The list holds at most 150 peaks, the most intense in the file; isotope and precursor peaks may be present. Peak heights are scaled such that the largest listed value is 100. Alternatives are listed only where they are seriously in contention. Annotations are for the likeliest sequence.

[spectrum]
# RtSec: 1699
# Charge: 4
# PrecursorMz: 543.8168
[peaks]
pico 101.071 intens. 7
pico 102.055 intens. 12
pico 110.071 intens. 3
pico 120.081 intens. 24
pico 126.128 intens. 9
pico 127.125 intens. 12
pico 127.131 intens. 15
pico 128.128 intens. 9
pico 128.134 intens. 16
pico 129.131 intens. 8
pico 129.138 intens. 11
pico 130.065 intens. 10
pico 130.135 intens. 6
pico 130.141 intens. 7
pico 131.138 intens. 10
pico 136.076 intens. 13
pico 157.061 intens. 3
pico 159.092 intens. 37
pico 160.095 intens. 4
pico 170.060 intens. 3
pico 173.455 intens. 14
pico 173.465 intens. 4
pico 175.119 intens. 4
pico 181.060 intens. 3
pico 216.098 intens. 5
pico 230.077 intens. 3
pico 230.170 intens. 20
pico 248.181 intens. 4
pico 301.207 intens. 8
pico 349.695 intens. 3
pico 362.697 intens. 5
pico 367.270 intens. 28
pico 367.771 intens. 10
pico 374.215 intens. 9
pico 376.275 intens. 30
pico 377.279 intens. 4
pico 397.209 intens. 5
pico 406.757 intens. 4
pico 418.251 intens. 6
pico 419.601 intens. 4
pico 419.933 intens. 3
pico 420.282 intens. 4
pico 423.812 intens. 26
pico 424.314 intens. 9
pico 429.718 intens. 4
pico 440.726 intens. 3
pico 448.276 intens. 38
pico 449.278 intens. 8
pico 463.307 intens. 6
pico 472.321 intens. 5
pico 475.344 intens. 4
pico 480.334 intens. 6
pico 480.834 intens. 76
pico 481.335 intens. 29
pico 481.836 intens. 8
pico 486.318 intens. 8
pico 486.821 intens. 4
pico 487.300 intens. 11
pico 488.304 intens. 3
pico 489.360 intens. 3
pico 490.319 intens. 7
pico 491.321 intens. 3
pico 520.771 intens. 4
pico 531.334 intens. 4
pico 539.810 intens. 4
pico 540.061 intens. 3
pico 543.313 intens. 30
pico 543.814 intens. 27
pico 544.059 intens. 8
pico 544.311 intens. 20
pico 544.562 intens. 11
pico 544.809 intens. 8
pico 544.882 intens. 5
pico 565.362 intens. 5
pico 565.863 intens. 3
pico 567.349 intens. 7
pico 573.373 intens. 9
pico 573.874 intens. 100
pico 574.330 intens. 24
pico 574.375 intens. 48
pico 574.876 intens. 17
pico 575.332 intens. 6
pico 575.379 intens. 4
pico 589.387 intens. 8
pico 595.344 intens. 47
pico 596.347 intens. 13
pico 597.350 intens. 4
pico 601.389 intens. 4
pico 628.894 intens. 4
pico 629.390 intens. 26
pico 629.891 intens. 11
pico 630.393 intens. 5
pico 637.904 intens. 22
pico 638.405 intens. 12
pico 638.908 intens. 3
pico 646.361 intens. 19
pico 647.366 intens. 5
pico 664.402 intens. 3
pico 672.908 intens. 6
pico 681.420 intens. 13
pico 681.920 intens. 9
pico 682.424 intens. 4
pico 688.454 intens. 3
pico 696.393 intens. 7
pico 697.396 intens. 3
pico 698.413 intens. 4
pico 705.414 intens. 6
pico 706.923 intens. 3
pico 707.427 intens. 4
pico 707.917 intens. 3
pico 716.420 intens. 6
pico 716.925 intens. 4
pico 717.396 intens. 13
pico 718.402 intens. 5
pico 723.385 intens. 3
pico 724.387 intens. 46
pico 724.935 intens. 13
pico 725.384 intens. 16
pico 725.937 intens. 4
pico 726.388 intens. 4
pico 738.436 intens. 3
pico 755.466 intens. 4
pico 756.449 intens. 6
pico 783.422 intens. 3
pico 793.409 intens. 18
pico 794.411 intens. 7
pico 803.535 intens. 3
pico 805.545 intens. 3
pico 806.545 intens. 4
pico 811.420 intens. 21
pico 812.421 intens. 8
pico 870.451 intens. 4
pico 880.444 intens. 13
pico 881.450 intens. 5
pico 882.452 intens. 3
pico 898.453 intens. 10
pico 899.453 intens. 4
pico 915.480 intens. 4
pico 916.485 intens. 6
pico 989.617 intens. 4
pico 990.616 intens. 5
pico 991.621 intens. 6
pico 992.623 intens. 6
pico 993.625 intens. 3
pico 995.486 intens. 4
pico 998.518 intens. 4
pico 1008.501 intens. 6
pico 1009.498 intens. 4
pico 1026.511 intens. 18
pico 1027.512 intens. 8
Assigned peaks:
  101.071 immonium Q
  102.055 immonium E
  120.081 immonium F
  126.128 tag reporter
  127.125 tag reporter
  127.131 tag reporter
  128.128 tag reporter
  128.134 tag reporter
  129.131 tag reporter
  129.138 tag reporter
  130.135 tag reporter
  130.141 tag reporter
  131.138 tag reporter
  159.092 immonium W
  160.095 immonium W isotope
  216.098 internal-SQ
  230.170 tag ion
  301.207 b1
  367.270 y2^2+
  367.771 y2^2+ isotope
  376.275 y1
  377.279 y1 isotope
  420.282 a2
  423.812 y3^2+
  424.314 y3^2+ isotope
  448.276 b2
  449.278 b2 isotope
  472.321 y4-NH3^2+
  480.834 y4^2+
  481.335 y4^2+ isotope
  481.836 y4^2+ 2nd isotope
  543.814 precursor^4+
  565.362 y5-NH3^2+
  565.863 y5-NH3^2+ isotope
  567.349 a3
  573.874 y5^2+
  574.375 y5^2+ isotope
  574.876 y5^2+ 2nd isotope
  575.379 y5^2+ 3rd isotope
  595.344 b3
  596.347 b3 isotope
  597.350 b3 2nd isotope
  629.390 y6-NH3^2+
  629.891 y6-NH3^2+ isotope
  630.393 y6-NH3^2+ 2nd isotope
  637.904 y6^2+
  638.405 y6^2+ isotope
  638.908 y6^2+ 2nd isotope
  672.908 y7-NH3^2+
  681.420 y7^2+
  681.920 y7^2+ isotope
  682.424 y7^2+ 2nd isotope
  696.393 a4
  697.396 a4 isotope
  716.420 y8-NH3^2+
  716.925 y8-NH3^2+ isotope
  724.387 b4
  724.935 y8^2+
  725.384 b4 isotope
  726.388 b4 2nd isotope
  783.422 a5
  793.409 b5-H2O
  794.411 b5-H2O isotope
  811.420 b5
  812.421 b5 isotope
  870.451 a6
  880.444 b6-H2O
  881.450 b6-H2O isotope
  882.452 b6-H2O 2nd isotope
  898.453 b6
  899.453 b6 isotope
  998.518 a7
  1008.501 b7-H2O
  1009.498 b7-H2O isotope
  1026.511 b7
  1027.512 b7 isotope
Putative peptide: [TMT6plex]-AFFESSQWNIK[TMT6plex]K[TMT6plex]
Chance of being right: 99%
Chemical formula: C94[13C]12H161N20[15N]3O25 | Calculated monoisotopic mass: 2171.2348 Da | Share of listed intensity explained: 71% | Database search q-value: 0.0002 | Residues whose order the peaks leave open: none

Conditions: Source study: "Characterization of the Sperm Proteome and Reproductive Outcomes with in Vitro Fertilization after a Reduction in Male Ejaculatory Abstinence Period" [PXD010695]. This sample is of Homo sapiens origin. Experimental condition: material: sperm from semen; clinical group: normal. The proteins were cleaved with trypsin. Fragment spectra were generated by HCD and measured on Orbitrap Fusion.